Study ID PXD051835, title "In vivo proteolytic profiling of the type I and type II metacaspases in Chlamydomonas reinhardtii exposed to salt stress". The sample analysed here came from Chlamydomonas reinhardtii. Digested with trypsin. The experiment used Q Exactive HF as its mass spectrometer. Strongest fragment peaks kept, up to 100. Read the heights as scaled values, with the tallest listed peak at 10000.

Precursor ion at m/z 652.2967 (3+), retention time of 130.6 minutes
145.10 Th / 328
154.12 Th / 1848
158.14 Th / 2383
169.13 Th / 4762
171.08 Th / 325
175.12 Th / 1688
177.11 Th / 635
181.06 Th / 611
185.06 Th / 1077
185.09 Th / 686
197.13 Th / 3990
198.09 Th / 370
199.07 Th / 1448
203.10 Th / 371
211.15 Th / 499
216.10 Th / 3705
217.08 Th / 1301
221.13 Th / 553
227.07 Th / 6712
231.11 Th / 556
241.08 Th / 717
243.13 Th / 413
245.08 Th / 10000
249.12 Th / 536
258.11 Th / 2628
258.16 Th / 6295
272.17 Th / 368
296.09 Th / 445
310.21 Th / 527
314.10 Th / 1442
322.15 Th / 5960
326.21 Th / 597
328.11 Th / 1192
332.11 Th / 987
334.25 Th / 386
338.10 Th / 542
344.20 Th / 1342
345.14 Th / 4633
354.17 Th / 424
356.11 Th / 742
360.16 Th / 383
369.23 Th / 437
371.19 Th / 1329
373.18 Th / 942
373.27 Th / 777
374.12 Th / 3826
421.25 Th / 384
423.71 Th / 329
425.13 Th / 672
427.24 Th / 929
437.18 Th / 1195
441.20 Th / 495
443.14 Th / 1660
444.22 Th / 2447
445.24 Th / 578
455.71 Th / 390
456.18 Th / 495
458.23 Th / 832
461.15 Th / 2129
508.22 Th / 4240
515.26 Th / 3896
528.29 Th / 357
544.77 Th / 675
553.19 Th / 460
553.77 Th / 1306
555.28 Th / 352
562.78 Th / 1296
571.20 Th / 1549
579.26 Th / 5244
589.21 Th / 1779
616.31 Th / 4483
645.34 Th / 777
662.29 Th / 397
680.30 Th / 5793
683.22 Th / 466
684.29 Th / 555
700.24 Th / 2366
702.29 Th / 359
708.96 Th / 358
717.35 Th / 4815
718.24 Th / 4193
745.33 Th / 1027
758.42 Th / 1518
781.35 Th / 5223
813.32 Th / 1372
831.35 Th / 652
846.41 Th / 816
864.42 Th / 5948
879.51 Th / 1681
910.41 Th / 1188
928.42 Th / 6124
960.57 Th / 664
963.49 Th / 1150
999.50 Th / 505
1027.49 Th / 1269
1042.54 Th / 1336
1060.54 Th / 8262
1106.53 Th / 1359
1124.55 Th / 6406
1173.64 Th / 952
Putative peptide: (+42.01)-SDESQELPVFTTAADM(+15.99)R
Confidence: 99%
Lower-ranked matches: none
Mass error: +2.9 ppm
Share of listed intensity explained: 83%
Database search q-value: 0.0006
Order not shown by the fragments: S1-D2
Fragment matches: 169.13 PV-CO internal | 175.12 y1+ | 185.09 TT-H2O internal | 197.13 PV internal | 198.09 SQ-H2O internal | 203.10 TT internal | 211.15 LP internal | 216.10 SQ internal | 217.08 a2+ | 221.13 FT-CO internal | 227.07 b2-H2O+ | 231.11 FT-H2O internal | 243.13 EL internal | 245.08 b2+ | 249.12 FT internal | 258.11 QE internal | 258.16 y2-CH4SO+ | 310.21 LPV internal | 314.10 DES-H2O internal | 322.15 y2+ | 332.11 DES internal | 344.20 PVF internal | 345.14 ESQ internal | 356.11 b3-H2O+ | 371.19 QEL internal | 374.12 b3+ | 437.18 y3+ | 443.14 b4-H2O+ | 444.22 y4-CH4SO+ | 445.24 PVFT internal | 455.71 y8-H2O++ | 458.23 SQEL internal | 461.15 b4+ | 508.22 y4+ | 515.26 y5-CH4SO+ | 553.77 y10-H2O++ | 562.78 y10++ | 571.20 b5-H2O+ | 579.26 y5+ | 589.21 b5+ | 616.31 y6-CH4SO+ | 662.29 y6-H2O+ | 680.30 y6+ | 700.24 b6-H2O+ | 717.35 y7-CH4SO+ | 718.24 b6+ | 781.35 y7+ | 813.32 b7-H2O+ | 864.42 y8-CH4SO+ | 910.41 y8-H2O+ | 928.42 y8+ | 963.49 y9-CH4SO+ | 1027.49 y9+ | 1060.54 y10-CH4SO+ | 1106.53 y10-H2O+ | 1124.55 y10+